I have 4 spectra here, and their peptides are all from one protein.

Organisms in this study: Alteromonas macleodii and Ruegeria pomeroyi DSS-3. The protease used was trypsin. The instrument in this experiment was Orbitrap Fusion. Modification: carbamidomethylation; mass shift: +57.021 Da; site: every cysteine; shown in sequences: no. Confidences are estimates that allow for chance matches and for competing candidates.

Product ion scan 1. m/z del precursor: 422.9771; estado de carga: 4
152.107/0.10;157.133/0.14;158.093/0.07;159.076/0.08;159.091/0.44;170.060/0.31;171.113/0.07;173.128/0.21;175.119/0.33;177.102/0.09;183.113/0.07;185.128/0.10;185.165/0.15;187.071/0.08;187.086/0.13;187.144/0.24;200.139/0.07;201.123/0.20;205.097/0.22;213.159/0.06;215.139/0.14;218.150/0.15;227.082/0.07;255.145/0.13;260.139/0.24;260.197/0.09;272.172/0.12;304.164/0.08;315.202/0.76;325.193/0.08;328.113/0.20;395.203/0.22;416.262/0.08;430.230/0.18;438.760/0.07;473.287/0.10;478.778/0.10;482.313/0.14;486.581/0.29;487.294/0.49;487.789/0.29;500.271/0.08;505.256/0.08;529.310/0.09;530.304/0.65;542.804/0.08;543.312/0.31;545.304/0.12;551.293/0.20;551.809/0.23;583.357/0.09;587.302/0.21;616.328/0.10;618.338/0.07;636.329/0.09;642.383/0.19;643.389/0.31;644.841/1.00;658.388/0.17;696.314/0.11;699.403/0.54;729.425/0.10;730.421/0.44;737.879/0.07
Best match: LTWGEEPHRTPLPR (confident, 99%)
Annotation: 175.119: y1, 272.172: y2, 482.313: y4, 583.357: y5, 438.760: y7^2+, 487.294: y8^2+, 325.193: y8^3+, 551.809: y9^2+, 616.328: y10^2+, 644.841: y11^2+, 430.230: y11^3+, 737.879: y12^2+, 215.139: b2, 158.093: y1-NH3, 255.145: y2-NH3, 478.778: y8-NH3^2+, 542.804: y9-H2O^2+, 636.329: y11-NH3^2+, 187.144: a2, 159.091: W immonium
Likely co-fragmented peptide: FGVIDPAK, 2+, precursor 423.74. Ions: 205.097: b2, 218.150: y2, 304.164: b3, 315.202: y3, 543.312: y5, 642.383: y6, 699.403: y7

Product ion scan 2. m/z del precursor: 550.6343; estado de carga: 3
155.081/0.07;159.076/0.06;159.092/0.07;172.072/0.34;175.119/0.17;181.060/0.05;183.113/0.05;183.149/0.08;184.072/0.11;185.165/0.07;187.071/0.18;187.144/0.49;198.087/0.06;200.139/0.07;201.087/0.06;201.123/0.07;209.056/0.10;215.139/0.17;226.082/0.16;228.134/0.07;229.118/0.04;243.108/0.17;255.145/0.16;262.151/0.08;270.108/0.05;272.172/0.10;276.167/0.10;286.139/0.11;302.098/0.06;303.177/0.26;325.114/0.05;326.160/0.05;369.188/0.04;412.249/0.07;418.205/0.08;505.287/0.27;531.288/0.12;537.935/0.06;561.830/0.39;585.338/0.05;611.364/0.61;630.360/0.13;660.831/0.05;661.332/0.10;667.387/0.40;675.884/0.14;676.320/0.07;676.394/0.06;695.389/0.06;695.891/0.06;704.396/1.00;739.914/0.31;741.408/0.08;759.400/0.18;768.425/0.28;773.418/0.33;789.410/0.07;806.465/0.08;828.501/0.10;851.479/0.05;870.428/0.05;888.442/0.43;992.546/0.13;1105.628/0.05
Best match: NGAGEVIWRPLANPR (confident, 99%)
Annotation: 175.119: y1, 272.172: y2, 667.387: y6, 412.249: y7^2+, 505.287: y8^2+, 561.830: y9^2+, 611.364: y10^2+, 675.884: y11^2+, 704.396: y12^2+, 739.914: y13^2+, 768.425: y14^2+, 172.072: b2, 243.108: b3, 255.145: y2-NH3, 369.188: y3-NH3, 806.465: y7-NH3, 992.546: y8-NH3, 1105.628: y9-NH3, 695.389: y12-H2O^2+, 226.082: b3-NH3, 159.076: int(GE-CO), 187.071: int(GE), 201.123: int(EV-CO), 229.118: int(EV), 286.139: int(GEV), 159.092: W immonium, 695.891: y12-H2O^2+ 13C

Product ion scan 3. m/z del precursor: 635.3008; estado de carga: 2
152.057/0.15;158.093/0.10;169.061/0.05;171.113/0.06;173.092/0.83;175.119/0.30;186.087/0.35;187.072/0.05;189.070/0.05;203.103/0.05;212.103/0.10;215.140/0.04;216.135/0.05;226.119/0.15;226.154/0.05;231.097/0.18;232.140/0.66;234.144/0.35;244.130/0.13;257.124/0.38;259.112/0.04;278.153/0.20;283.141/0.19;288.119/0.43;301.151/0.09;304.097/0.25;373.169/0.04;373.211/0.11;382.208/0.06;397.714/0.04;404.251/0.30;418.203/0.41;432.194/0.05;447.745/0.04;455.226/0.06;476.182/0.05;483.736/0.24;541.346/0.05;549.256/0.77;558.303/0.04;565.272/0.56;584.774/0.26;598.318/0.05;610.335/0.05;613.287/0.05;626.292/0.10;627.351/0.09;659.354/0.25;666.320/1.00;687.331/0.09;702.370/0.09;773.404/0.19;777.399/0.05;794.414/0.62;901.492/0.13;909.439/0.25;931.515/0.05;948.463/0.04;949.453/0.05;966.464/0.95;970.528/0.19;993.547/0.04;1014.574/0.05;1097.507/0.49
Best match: TAMGDKTFGEGR (confident, 99%)
Annotation: 175.119: y1, 232.140: y2, 418.203: y4, 565.272: y5, 666.320: y6, 794.414: y7, 397.714: y7^2+, 909.439: y8, 455.226: y8^2+, 966.464: y9, 483.736: y9^2+, 1097.507: y10, 549.256: y10^2+, 584.774: y11^2+, 173.092: b2, 476.182: b5, 158.093: y1-NH3, 626.292: precursor-H2O^2+, 169.061: int(GE-H2O), 187.072: int(GE), 189.070: int(MG), 216.135: int(DK-CO), 244.130: int(DK), 301.151: int(GDK), 304.097: int(MGD), 432.194: int(MGDK)

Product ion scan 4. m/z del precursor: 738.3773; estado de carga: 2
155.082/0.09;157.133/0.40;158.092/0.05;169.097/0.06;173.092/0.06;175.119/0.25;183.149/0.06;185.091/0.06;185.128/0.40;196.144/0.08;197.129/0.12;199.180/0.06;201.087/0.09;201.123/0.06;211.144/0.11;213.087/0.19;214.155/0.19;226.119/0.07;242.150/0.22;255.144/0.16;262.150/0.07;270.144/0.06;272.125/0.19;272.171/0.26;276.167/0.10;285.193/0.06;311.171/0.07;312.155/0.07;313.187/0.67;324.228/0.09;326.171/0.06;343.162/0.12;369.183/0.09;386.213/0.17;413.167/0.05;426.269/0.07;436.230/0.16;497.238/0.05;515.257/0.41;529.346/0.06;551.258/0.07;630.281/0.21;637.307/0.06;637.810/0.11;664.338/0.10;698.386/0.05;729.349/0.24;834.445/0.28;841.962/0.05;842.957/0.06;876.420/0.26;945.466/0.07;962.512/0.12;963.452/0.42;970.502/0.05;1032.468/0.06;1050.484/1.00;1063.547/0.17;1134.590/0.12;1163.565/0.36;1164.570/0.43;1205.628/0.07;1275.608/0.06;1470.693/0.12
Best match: ALQISSFVDENPR (confident, 99%)
Annotation: 175.119: y1, 272.171: y2, 386.213: y3, 515.257: y4, 630.281: y5, 729.349: y6, 876.420: y7, 963.452: y8, 1050.484: y9, 1163.565: y10, 185.128: b2, 313.187: b3, 426.269: b4, 158.092: y1-NH3, 255.144: y2-NH3, 369.183: y3-NH3, 1032.468: y9-H2O, 637.307: y11-H2O^2+, 637.810: y11-NH3^2+, 157.133: a2, 285.193: a3, 201.123: int(IS), 214.155: int(LQ-CO), 242.150: int(LQ), 1164.570: y10 13C

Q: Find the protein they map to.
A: Periplasmic glucan biosynthesis protein MdoG (mdoG, Q5LPF9, Ruegeria pomeroyi).

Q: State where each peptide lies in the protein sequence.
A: NGAGEVIWRPLANPR (287-301), ALQISSFVDENPR (302-314), LTWGEEPHRTPLPR (391-404), TAMGDKTFGEGR (408-419).

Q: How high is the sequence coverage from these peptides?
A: 54 of 499 residues covered (11%).